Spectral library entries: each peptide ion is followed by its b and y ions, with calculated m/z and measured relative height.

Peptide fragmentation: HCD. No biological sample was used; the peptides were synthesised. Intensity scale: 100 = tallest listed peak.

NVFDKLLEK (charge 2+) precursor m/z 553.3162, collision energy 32
147.113 → 21 = y1
214.119 → 42 = b2
276.155 → 10 = y2
361.187 → 6 = b3
389.239 → 14 = y3
446.761 → 28 = y7^2
476.214 → 2 = b4
496.295 → 18 = y8^2
502.324 → 12 = y4
604.309 → 2 = b5
630.419 → 17 = y5
717.393 → 6 = b6
745.445 → 24 = y6
830.477 → 4 = b7
892.514 → 100 = y7
959.520 → 2 = b8
991.582 → 2 = y8

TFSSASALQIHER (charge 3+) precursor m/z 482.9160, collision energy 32
175.119 → 30 = y1
249.123 → 72 = b2
277.656 → 7 = y4^2
304.162 → 30 = y2
336.155 → 7 = b3
341.685 → 5 = y5^2
398.227 → 19 = y6^2
433.746 → 16 = y7^2
441.220 → 96 = y3
477.262 → 44 = y8^2
512.780 → 32 = y9^2
554.305 → 100 = y4
556.296 → 25 = y10^2
599.812 → 50 = y11^2
673.347 → 2 = y12^2
682.363 → 91 = y5
795.447 → 73 = y6
866.484 → 44 = y7
953.516 → 57 = y8
1024.553 → 22 = y9
1111.585 → 3 = y10

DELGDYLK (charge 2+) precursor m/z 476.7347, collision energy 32
147.113 → 27 = y1
245.077 → 99 = b2
260.197 → 25 = y2
354.700 → 3 = y6^2
358.161 → 2 = b3
423.260 → 24 = y3
538.287 → 9 = y4
595.309 → 100 = y5
708.393 → 98 = y6
837.435 → 1 = y7

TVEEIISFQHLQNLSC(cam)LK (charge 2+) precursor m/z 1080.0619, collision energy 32
147.113 → 9 = y1
201.123 → 48 = b2
260.197 → 16 = y2
330.166 → 33 = b3
420.228 → 20 = y3
459.209 → 100 = b4
507.260 → 38 = y4
572.293 → 40 = b5
620.344 → 13 = y5
685.377 → 9 = b6
694.361 → 5 = y11^2
734.387 → 21 = y6
737.877 → 13 = y12^2
772.409 → 4 = b7
794.419 → 10 = y13^2
850.961 → 9 = y14^2
862.445 → 26 = y7
915.483 → 6 = y15^2
975.529 → 33 = y8
980.004 → 9 = y16^2
1112.588 → 42 = y9
1184.595 → 6 = b10
1240.647 → 15 = y10
1297.679 → 9 = b11
1387.715 → 20 = y11
1425.737 → 6 = b12
1474.747 → 58 = y12
1539.780 → 5 = b13
1587.831 → 31 = y13
1700.915 → 9 = y14

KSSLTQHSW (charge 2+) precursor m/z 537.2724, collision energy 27
205.097 → 26 = y1
216.134 → 15 = b2
292.129 → 67 = y2
303.166 → 3 = b3
391.711 → 36 = b7^2
416.250 → 6 = b4
429.188 → 33 = y3
435.227 → 98 = b8^2
517.298 → 4 = b5
557.247 → 9 = y4
645.357 → 21 = b6
658.294 → 26 = y5
771.378 → 12 = y6
782.416 → 65 = b7
858.410 → 45 = y7
869.448 → 19 = b8
945.442 → 100 = y8

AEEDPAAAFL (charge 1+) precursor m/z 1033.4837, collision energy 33
201.087 → 77 = b2
279.170 → 22 = y2
330.130 → 23 = b3
350.207 → 2 = y3
421.245 → 2 = y4
445.157 → 67 = b4
542.209 → 28 = b5
589.334 → 38 = y6
613.246 → 62 = b6
684.284 → 100 = b7
755.321 → 75 = b8
902.389 → 13 = b9

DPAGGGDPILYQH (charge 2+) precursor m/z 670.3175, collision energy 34
156.077 → 96 = y1
213.087 → 100 = b2
284.124 → 64 = b3
341.146 → 17 = b4
385.713 → 7 = y6^2
398.167 → 10 = b5
447.199 → 38 = y3
455.188 → 24 = b6
560.283 → 24 = y4
570.215 → 13 = b7
612.804 → 3 = y12^2
667.268 → 3 = b8
673.367 → 2 = y5
770.420 → 30 = y6
780.352 → 5 = b9
885.446 → 2 = y7
893.436 → 3 = b10
942.468 → 3 = y8
999.489 → 4 = y9
1056.511 → 14 = y10
1127.548 → 7 = y11

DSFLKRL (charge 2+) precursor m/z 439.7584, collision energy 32
132.102 → 2 = y1
203.066 → 15 = b2
265.195 → 5 = y4^2
288.203 → 15 = y2
338.729 → 39 = y5^2
350.135 → 5 = b3
374.211 → 12 = b6^2
382.245 → 38 = y6^2
416.298 → 85 = y3
529.382 → 100 = y4
676.450 → 45 = y5
763.482 → 4 = y6

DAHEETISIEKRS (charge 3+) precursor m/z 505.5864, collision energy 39
106.050 → 60 = y1
187.071 → 3 = b2
262.151 → 12 = y2
316.690 → 13 = y5^2
324.130 → 42 = b3
342.135 → 8 = b6^2
360.206 → 18 = y6^2
390.246 → 65 = y3
453.173 → 34 = b4
519.289 → 93 = y4
582.215 → 41 = b5
632.373 → 55 = y5
664.844 → 3 = y11^2
683.263 → 46 = b6
719.405 → 100 = y6
796.347 → 3 = b7
832.489 → 6 = y7
883.379 → 4 = b8
933.536 → 3 = y8

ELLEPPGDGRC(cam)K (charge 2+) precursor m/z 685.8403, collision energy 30
147.113 → 7 = y1
243.134 → 46 = b2
356.218 → 16 = b3
395.187 → 12 = y7^2
443.714 → 96 = y8^2
485.261 → 6 = b4
520.266 → 11 = y4
621.319 → 14 = y11^2
789.367 → 20 = y7
886.420 → 100 = y8
1015.463 → 13 = y9

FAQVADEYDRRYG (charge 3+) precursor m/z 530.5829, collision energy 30
219.113 → 17 = b2
276.156 → 7 = y4^2
347.171 → 10 = b3
395.204 → 1 = y3
415.201 → 5 = y6^2
479.723 → 25 = y7^2
537.236 → 10 = y8^2
551.305 → 12 = y4
572.755 → 55 = y9^2
622.289 → 75 = y10^2
686.318 → 100 = y11^2
721.837 → 69 = y12^2

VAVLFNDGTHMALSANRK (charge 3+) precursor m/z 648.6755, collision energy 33
147.113 → 30 = y1
171.113 → 68 = b2
270.181 → 45 = b3
383.265 → 4 = b4
417.257 → 4 = y3
488.294 → 4 = y4
514.277 → 8 = y9^2
575.326 → 19 = y5
593.311 → 26 = y11^2
650.825 → 13 = y12^2
688.410 → 11 = y6
707.846 → 43 = y13^2
759.447 → 19 = y7
764.385 → 2 = b15^2
781.381 → 100 = y14^2
837.923 → 77 = y15^2
887.457 → 40 = y16^2
890.488 → 15 = y8
922.975 → 13 = y17^2
1128.594 → 2 = y10
1185.616 → 6 = y11

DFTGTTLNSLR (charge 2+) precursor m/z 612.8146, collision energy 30
175.119 → 20 = y1
263.103 → 57 = b2
288.203 → 6 = y2
364.150 → 17 = b3
375.235 → 9 = y3
402.732 → 2 = y7^2
489.278 → 37 = y4
602.362 → 35 = y5
703.410 → 62 = y6
804.457 → 35 = y7
861.479 → 100 = y8
962.527 → 81 = y9